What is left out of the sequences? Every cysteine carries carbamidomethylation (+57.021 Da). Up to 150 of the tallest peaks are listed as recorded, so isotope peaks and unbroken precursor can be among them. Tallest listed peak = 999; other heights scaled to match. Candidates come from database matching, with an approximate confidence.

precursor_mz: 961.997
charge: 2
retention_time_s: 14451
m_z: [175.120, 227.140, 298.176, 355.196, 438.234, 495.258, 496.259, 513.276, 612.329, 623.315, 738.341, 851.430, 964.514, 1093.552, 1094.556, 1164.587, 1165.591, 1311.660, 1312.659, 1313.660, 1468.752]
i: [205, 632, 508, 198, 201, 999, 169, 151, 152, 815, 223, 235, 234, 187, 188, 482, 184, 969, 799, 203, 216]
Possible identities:
1. (+42.01)-ALAGTGVFAEILDGEVYR (almost certain)
Modified residues: acetylation on the N-terminus
Formula: C87H135N21O28
Theoretical neutral mass: 1921.9785 Da
Cleavages seen: 12 of 17
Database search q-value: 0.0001
Observed mass: 1921.979 Da
Assigned peaks:
y(1)	175.120
b(2)	227.140
b(3)	298.176
b(4)	355.196
b(5)-H2O	438.234
b(6)-H2O	495.258
b(6)-H2O iso1	496.259
b(6)	513.276
b(7)	612.329
y(5)	623.315
y(6)	738.341
y(7)	851.430
y(8)	964.514
y(9)	1093.552
y(9) iso1	1094.556
y(10)	1164.587
y(10) iso1	1165.591
y(11)	1311.660
y(11) iso1	1312.659
y(11) iso2	1313.660
b(15)-H2O	1468.752

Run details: Enzyme used for proteolysis: trypsin. Run on Q Exactive.